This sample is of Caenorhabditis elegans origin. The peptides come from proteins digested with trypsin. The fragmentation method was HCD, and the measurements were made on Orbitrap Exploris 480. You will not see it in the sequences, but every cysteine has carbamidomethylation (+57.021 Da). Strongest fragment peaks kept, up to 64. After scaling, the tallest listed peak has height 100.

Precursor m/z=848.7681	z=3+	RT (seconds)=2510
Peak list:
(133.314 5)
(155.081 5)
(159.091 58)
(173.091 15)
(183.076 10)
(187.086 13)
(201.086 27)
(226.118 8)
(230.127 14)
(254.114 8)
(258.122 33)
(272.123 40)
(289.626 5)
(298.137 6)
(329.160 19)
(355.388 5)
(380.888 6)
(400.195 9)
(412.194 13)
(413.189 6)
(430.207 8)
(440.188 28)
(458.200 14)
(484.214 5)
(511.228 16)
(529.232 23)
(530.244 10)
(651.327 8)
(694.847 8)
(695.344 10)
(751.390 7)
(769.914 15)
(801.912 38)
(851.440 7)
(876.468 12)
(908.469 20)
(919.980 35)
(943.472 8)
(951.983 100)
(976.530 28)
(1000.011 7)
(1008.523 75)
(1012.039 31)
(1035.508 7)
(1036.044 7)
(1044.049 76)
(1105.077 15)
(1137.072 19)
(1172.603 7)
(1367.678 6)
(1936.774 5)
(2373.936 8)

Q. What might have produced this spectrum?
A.
* EAAWAISNVTISGRPNQVEQM(ox)VK, high, 99%

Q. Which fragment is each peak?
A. 651.327 is y11 2+, 694.847 is y12 2+, 751.390 is y13 2+, 801.912 is y14 2+, 851.440 is y15 2+, 908.469 is y16 2+, 951.983 is y17 2+, 1008.523 is y18 2+, 1044.049 is y19 2+, 1137.072 is y20 2+, 1172.603 is y21 2+, 201.086 is b2, 272.123 is b3, 458.200 is b4, 529.232 is b5, 769.914 is y14-CH4SO 2+, 876.468 is y16-CH4SO 2+, 919.980 is y17-CH4SO 2+, 943.472 is y17-NH3 2+, 976.530 is y18-CH4SO 2+, 1000.011 is y18-NH3 2+, 1012.039 is y19-CH4SO 2+, 1105.077 is y20-CH4SO 2+, 183.076 is b2-H2O, 254.114 is b3-H2O, 440.188 is b4-H2O, 511.228 is b5-H2O, 173.091 is a2, 430.207 is a4, 230.127 is int(AW-CO), 258.122 is int(AW), 329.160 is int(AAW), 400.195 is int(AAWA), 159.091 is imm. W, 695.344 is y12 2+ iso1

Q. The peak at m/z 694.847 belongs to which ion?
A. The signal at m/z 694.847 is annotated y12 2+: the last 12 residues (SGRPNQVEQMVK), charge 2+.

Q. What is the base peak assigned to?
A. Identity of m/z 951.983: y17 2+ - the last 17 residues (SNVTISGRPNQVEQMVK), charge 2+.

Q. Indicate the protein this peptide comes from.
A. Importin subunit alpha-3 (ima-3, Q19969), residues 380 to 402; the same sequence is also encoded elsewhere (other genes: 1).

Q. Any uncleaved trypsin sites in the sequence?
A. Zero.